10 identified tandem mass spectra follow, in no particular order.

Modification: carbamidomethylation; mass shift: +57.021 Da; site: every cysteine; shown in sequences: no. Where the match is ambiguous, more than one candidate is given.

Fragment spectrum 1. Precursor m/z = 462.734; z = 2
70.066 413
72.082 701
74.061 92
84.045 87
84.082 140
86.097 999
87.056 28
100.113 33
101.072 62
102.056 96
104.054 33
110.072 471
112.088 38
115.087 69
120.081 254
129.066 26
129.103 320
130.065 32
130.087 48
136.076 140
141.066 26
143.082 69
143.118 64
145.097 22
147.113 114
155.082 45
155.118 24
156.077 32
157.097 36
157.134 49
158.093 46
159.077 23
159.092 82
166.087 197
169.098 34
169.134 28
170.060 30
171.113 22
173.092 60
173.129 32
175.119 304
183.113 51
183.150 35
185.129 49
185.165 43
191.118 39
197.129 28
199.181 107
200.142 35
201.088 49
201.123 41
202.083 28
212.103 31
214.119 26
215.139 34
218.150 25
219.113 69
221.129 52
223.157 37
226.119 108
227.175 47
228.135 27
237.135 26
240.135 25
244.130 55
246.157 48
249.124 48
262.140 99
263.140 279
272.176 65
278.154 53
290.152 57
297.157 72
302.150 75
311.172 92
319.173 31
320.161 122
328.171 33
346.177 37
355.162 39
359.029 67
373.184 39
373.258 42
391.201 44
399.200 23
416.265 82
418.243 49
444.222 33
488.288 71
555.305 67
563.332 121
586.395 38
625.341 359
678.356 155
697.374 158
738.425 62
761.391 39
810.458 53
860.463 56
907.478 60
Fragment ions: [(175.119, "y1 +R"), (246.157, "y2 +A"), (416.265, "y4 +GI"), (563.332, "y5 +F"), (678.356, "y6 +D"), (158.093, "y1-NH3"), (183.113, "b2-CH4SO"), (72.082, "imm(V)"), (86.097, "imm(L/I)"), (104.054, "imm(M)"), (112.088, "imm(R-NH3)"), (120.081, "imm(F)")]
Candidate: VM[Oxidation]DFGIAR
P(correct): 99%
Next best: none found
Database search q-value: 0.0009

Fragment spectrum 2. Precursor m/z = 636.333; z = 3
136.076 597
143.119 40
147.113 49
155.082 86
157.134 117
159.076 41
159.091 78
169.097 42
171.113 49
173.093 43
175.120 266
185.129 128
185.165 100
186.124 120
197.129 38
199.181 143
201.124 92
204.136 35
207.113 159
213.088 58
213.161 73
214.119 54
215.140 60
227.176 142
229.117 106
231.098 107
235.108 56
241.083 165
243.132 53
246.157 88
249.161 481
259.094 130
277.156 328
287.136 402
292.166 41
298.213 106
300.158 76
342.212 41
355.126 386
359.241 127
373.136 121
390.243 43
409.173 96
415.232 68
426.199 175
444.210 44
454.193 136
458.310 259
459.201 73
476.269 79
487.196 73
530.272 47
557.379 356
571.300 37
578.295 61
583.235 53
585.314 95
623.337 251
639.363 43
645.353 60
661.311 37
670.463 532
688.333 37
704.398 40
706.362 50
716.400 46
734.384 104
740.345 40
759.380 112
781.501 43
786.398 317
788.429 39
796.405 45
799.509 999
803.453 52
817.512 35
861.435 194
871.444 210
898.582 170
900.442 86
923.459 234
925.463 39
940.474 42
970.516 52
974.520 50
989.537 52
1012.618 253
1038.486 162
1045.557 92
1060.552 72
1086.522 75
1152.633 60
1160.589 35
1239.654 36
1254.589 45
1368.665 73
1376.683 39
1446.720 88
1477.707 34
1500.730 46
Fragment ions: [(147.113, "y1 +K"), (204.136, "y2 +G"), (639.363, "y7"), (900.442, "y9 +TC"), (1086.522, "y10 +W"), (1368.665, "y14"), (227.176, "b2 +LL"), (298.213, "b3 +A"), (186.124, "y2-H2O"), (740.345, "y15-NH3++"), (796.405, "y16-H2O++"), (199.181, "a2"), (159.091, "imm(W)")]
Candidate: LLAIQGPGAWTCAGGHLGK
P(correct): 90%
Next best: none found
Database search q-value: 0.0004

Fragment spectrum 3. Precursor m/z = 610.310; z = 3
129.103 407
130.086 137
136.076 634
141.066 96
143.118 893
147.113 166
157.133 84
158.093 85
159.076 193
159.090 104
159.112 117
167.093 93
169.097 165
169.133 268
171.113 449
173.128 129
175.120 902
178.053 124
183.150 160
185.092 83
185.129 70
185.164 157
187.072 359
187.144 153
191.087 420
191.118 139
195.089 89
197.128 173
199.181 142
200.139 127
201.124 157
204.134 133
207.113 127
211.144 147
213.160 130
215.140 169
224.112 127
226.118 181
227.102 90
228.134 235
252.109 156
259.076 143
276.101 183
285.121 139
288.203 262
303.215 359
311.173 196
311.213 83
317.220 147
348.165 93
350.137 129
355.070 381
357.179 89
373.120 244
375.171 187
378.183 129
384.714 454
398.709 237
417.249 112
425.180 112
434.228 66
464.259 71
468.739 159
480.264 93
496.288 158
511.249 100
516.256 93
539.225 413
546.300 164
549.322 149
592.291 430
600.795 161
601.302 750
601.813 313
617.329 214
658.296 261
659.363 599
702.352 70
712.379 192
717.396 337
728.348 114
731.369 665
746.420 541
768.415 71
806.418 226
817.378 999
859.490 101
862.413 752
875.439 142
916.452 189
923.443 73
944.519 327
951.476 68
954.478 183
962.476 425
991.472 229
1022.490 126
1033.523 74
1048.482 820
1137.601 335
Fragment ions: [(175.120, "y1 +R"), (549.322, "y5"), (712.379, "y6 +Y"), (875.439, "y7 +Y"), (962.476, "y8 +S"), (1033.523, "y9 +A"), (496.288, "b4"), (659.363, "b5 +Y"), (398.709, "b6++ +H"), (434.228, "b7++ +A"), (954.478, "b8 +S"), (158.093, "y1-NH3"), (468.739, "b8-H2O++"), (136.076, "imm(Y)")]
Candidate: LRPEYHASYYGAFVR
P(correct): 99%
Next best: none found
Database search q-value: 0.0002

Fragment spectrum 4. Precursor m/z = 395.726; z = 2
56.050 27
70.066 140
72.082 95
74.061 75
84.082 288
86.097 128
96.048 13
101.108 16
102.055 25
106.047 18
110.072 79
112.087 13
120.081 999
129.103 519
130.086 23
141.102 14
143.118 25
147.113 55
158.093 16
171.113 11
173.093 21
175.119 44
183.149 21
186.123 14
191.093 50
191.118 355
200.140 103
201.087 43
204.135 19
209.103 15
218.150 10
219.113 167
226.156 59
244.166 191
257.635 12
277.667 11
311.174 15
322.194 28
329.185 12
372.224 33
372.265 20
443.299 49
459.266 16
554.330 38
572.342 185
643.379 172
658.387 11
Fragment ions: [(147.113, "y1 +K"), (244.166, "y2 +P"), (372.265, "y3 +K"), (443.299, "y4 +A"), (572.342, "y5 +E"), (643.379, "y6 +A"), (322.194, "y6++"), (219.113, "b2 +FA"), (129.103, "y1-H2O"), (130.086, "y1-NH3"), (226.156, "y2-H2O"), (554.330, "y5-H2O"), (277.667, "y5-H2O++"), (191.118, "a2"), (173.093, "int. AE-CO"), (200.140, "int. AK"), (201.087, "int. AE"), (311.174, "int. EAK-H2O"), (329.185, "int. EAK"), (70.066, "imm(P)"), (84.082, "imm(K-NH3)"), (101.108, "imm(K)"), (102.055, "imm(E)"), (120.081, "imm(F)")]
Candidate: FAEAKPK
P(correct): 99%
Next best: none found
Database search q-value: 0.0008

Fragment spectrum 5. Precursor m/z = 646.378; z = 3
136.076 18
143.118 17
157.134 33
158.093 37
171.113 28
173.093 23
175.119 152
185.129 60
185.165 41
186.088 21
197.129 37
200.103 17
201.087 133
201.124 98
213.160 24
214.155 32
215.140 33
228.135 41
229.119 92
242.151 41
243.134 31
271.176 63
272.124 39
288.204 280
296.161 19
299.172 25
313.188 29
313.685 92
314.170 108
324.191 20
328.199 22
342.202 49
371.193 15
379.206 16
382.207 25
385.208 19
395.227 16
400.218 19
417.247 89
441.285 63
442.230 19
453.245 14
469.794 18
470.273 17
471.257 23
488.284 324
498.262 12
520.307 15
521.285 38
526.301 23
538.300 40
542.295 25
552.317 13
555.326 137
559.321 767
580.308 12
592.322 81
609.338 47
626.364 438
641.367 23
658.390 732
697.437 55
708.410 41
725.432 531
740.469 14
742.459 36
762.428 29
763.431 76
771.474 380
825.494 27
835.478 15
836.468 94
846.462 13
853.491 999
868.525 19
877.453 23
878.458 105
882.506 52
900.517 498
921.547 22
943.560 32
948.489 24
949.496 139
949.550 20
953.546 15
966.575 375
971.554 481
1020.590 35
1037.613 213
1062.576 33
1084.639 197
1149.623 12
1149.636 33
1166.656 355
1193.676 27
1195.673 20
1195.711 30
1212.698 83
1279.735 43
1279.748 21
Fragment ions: [(175.119, "y1 +R"), (288.204, "y2 +L"), (417.247, "y3 +E"), (488.284, "y4 +A"), (559.321, "y5 +A"), (658.390, "y6 +V"), (771.474, "y7 +L"), (900.517, "y8 +E"), (971.554, "y9 +A"), (1084.639, "y10 +I"), (1212.698, "y11 +Q"), (328.199, "b4"), (441.285, "b5 +L"), (555.326, "b6 +N"), (626.364, "b7 +A"), (313.685, "b7++"), (725.432, "b8 +V"), (853.491, "b9 +Q"), (966.575, "b10 +I"), (1037.613, "b11 +A"), (1166.656, "b12 +E"), (1279.735, "b13 +L"), (158.093, "y1-NH3"), (271.176, "y2-NH3"), (400.218, "y3-NH3"), (470.273, "y4-H2O"), (471.257, "y4-NH3"), (542.295, "y5-NH3"), (641.367, "y6-NH3"), (882.506, "y8-H2O"), (953.546, "y9-H2O"), (1195.673, "y11-NH3"), (538.300, "b6-NH3"), (609.338, "b7-NH3"), (708.410, "b8-NH3"), (835.478, "b9-H2O"), (836.468, "b9-NH3"), (949.550, "b10-NH3"), (1020.590, "b11-NH3"), (1149.623, "b12-NH3"), (697.437, "a8"), (825.494, "a9"), (143.118, "int. AV-CO"), (157.134, "int. AL-CO"), (171.113, "int. AV"), (173.093, "int. AE-CO"), (185.129, "int. AL"), (185.165, "int. LV-CO"), (186.088, "int. NA"), (200.103, "int. GAA"), (201.087, "int. AE"), (213.160, "int. LV"), (214.155, "int. QI-CO"), (215.140, "int. EL-CO"), (228.135, "int. LN"), (242.151, "int. QI"), (243.134, "int. EL"), (272.124, "int. AAE"), (296.161, "int. IAE-H2O"), (299.172, "int. ALN"), (313.188, "int. QIA"), (314.170, "int. IAE"), (324.191, "int. ELV-H2O"), (342.202, "int. ELV"), (371.193, "int. VAAE"), (385.208, "int. AAEL"), (442.230, "int. QIAE")]
Candidate: KGAALNAVQIAELVAAELR
P(correct): 99%
Next best: none found
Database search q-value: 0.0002

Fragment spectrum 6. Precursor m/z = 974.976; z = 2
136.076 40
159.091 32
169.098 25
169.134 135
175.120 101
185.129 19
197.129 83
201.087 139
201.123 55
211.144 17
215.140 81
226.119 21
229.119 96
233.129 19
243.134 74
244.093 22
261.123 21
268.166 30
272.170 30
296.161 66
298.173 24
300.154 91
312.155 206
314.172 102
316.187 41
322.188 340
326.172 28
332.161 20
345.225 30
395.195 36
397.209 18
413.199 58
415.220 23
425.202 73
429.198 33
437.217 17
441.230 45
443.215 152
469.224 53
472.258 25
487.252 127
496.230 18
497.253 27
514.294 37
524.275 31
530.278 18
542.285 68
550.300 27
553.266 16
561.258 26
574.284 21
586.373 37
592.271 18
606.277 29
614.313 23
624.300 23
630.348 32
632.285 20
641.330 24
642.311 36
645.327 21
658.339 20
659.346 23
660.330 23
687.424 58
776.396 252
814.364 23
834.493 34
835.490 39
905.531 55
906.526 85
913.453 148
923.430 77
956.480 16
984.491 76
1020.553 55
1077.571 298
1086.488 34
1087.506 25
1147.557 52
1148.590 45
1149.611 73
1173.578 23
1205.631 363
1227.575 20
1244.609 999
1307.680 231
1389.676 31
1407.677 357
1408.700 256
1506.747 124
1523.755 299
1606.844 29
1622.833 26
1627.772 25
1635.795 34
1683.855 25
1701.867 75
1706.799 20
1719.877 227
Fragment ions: [(175.120, "y1 +R"), (322.188, "y2 +F"), (437.217, "y3 +D"), (550.300, "y4 +L"), (776.396, "y6 +PE"), (913.453, "y7 +H"), (984.491, "y8 +A"), (1147.557, "y9 +Y"), (574.284, "y9++"), (1244.609, "y10 +P"), (1407.677, "y11 +Y"), (1506.747, "y12 +V"), (1635.795, "y13 +E"), (243.134, "b2 +EL"), (314.172, "b3 +A"), (443.215, "b4 +E"), (542.285, "b5 +V"), (1627.772, "b14"), (1227.575, "y10-NH3"), (1389.676, "y11-H2O"), (296.161, "b3-H2O"), (425.202, "b4-H2O"), (524.275, "b5-H2O"), (215.140, "a2"), (415.220, "a4"), (185.129, "int. LA"), (201.087, "int. AE"), (201.123, "int. EV-CO"), (229.119, "int. EV"), (233.129, "int. YP-CO"), (261.123, "int. YP"), (300.154, "int. AEV"), (332.161, "int. PYA"), (469.224, "int. PYAH"), (136.076, "imm(Y)")]
Candidate: ELAEVYPYAHPELDFR
P(correct): 99%
Next best: none found
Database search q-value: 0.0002

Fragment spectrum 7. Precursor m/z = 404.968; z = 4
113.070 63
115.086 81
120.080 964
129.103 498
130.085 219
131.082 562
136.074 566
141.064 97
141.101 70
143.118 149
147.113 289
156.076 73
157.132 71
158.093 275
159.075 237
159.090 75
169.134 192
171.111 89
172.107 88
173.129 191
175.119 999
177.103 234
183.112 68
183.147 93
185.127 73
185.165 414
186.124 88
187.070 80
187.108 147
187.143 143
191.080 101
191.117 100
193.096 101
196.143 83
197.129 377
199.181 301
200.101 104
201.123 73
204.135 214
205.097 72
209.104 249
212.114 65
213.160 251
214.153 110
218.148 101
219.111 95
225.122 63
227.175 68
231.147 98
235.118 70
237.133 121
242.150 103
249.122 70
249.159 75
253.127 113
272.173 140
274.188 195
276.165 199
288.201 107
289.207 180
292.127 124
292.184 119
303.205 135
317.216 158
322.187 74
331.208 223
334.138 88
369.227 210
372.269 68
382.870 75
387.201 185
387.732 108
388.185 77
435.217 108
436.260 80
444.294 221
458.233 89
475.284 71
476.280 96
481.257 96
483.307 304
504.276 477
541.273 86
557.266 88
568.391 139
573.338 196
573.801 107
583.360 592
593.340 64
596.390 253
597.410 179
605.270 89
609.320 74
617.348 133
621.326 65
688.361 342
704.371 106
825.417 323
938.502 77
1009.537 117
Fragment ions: [(175.119, "y1 +R"), (274.188, "y2 +V"), (331.208, "y3 +G"), (444.294, "y4 +L"), (573.338, "y5 +E"), (688.361, "y6 +D"), (825.417, "y7 +H"), (938.502, "y8 +L"), (1009.537, "y9 +A"), (573.801, "y10++ +H"), (382.870, "y10+++"), (609.320, "y11++ +A"), (159.075, "b2 +SA"), (158.093, "y1-NH3"), (141.064, "b2-H2O"), (131.082, "a2"), (322.187, "int. LAH")]
Candidate: SAQLAHALHDELGVR
P(correct): 99%
Next best: none found
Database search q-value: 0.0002

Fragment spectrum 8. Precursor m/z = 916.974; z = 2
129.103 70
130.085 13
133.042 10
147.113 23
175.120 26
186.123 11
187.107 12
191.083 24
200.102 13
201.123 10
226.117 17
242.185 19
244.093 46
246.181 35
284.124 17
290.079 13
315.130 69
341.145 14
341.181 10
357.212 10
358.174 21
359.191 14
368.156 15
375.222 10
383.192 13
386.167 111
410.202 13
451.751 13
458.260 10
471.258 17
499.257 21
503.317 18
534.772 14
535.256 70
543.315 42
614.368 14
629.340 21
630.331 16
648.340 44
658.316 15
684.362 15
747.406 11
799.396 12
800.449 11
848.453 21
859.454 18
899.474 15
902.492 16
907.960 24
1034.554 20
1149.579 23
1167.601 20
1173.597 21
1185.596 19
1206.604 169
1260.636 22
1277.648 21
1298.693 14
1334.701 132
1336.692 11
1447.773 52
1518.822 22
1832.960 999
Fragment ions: [(147.113, "y1 +K"), (246.181, "y2 +V"), (375.222, "y3 +E"), (535.256, "y4 +C"), (648.340, "y5 +I"), (747.406, "y6 +V"), (848.453, "y7 +T"), (1034.554, "y9 +SV"), (1149.579, "y10 +D"), (1206.604, "y11 +G"), (1334.701, "y12 +K"), (1447.773, "y13 +L"), (1518.822, "y14 +A"), (859.454, "y17++ +GAA"), (244.093, "b3 +DGA"), (315.130, "b4 +A"), (386.167, "b5 +A"), (499.257, "b6 +L"), (684.362, "b8 +KG"), (799.396, "b9 +D"), (1298.693, "b14"), (129.103, "y1-H2O"), (130.085, "y1-NH3"), (357.212, "y3-H2O"), (630.331, "y5-H2O"), (368.156, "b5-H2O"), (534.772, "b12-H2O++"), (1167.601, "b13-H2O"), (358.174, "a5"), (471.258, "a6"), (907.960, "precursor-H2O++"), (186.123, "int. KG"), (187.107, "int. SV"), (200.102, "int. GAA"), (201.123, "int. VT"), (242.185, "int. LK"), (290.079, "int. CE"), (133.042, "imm(C(cam))")]
Candidate: DGAAALKGDSVTVICEVK
P(correct): 99%
Next best: none found
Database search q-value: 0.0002

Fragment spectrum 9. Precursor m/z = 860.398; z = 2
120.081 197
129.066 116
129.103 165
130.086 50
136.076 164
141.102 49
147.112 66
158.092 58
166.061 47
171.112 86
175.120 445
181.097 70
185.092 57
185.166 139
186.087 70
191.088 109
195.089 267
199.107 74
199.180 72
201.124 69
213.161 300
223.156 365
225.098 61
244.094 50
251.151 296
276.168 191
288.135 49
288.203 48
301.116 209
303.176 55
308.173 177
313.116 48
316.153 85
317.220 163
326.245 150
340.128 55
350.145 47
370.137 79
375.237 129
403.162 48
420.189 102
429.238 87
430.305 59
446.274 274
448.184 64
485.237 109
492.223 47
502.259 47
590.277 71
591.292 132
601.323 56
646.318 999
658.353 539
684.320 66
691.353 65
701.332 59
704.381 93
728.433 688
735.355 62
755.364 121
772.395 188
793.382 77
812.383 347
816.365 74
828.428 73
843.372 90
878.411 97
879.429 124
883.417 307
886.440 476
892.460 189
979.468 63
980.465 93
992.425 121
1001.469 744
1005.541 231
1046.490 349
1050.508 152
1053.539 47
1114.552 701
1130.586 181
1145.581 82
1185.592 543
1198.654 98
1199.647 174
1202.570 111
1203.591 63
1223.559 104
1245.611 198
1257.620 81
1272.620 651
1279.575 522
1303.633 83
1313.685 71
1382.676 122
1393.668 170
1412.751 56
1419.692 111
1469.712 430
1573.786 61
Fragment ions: [(175.120, "y1 +R"), (288.203, "y2 +L"), (375.237, "y3 +S"), (446.274, "y4 +A"), (658.353, "y6 +PD"), (772.395, "y7 +N"), (886.440, "y8 +N"), (1001.469, "y9 +D"), (1114.552, "y10 +L"), (1185.592, "y11 +A"), (1272.620, "y12 +S"), (1419.692, "y13 +F"), (129.066, "b2 +GA"), (186.087, "b3 +G"), (301.116, "b4 +D"), (448.184, "b5 +F"), (755.364, "y7-NH3"), (701.332, "b8-H2O"), (158.092, "a3"), (420.189, "a5"), (244.094, "int. AGD"), (120.081, "imm(F)")]
Candidate: GAGDFSALDNNPDASLR
P(correct): 99%
Next best: none found
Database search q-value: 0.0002

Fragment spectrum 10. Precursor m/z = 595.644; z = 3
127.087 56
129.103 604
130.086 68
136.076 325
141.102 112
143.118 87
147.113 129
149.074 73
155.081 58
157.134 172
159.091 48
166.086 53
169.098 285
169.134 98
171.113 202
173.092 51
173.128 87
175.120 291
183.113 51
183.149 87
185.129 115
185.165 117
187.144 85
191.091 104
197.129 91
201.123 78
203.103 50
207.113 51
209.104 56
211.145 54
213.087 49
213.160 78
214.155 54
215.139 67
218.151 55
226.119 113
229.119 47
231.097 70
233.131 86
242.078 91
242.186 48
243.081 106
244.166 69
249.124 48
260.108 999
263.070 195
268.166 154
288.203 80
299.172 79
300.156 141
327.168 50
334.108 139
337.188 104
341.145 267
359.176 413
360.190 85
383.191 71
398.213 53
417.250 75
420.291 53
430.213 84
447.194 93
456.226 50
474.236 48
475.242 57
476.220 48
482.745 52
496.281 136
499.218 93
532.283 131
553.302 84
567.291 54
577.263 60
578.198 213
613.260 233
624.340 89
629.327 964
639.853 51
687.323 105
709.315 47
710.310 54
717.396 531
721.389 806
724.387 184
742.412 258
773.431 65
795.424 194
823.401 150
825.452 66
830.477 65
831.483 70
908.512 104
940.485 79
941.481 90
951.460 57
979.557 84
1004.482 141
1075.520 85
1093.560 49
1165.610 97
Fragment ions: [(147.113, "y1 +K"), (496.281, "y4 +YSV"), (553.302, "y5 +G"), (624.340, "y6 +A"), (721.389, "y7 +P"), (613.260, "b6"), (710.310, "b7 +P"), (823.401, "b8 +I"), (951.460, "b9 +Q"), (129.103, "y1-H2O"), (130.086, "y1-NH3"), (136.076, "imm(Y)")]
Candidate: NPQTGDPIQIPAGYSVK
P(correct): 99%
Next best: none found
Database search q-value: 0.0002

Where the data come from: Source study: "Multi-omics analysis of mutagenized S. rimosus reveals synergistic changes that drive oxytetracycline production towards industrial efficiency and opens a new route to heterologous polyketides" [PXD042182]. Sample source (organism): Streptomyces rimosus subsp. rimosus. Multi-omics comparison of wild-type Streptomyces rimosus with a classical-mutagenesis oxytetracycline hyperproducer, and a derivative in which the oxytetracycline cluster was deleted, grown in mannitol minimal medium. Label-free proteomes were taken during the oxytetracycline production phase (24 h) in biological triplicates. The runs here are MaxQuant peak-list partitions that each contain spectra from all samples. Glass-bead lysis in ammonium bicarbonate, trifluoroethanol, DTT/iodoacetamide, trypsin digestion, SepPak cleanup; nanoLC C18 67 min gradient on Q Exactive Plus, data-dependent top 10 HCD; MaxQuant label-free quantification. Protease for the digest: trypsin. Note that fragments of known charge are reported as if singly charged.